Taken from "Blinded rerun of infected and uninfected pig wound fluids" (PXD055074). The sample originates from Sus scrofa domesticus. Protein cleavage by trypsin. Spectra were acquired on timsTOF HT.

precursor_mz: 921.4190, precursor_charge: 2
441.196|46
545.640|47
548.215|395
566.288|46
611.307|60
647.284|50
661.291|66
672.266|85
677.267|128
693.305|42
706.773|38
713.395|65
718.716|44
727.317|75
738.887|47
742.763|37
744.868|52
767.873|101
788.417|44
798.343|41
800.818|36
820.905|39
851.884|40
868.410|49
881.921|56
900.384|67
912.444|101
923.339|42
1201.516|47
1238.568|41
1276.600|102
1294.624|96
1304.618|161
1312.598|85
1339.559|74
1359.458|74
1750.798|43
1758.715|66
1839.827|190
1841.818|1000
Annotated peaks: {"y5": 548.215, "y6 +V": 647.284, "b5": 566.288, "b12": 1294.624, "b12-H2O": 1276.600, "p": 1841.818}
Possible identities:
- EEIPPADLSDQVPDTES - 60%
Measured neutral mass: 1840.823 Da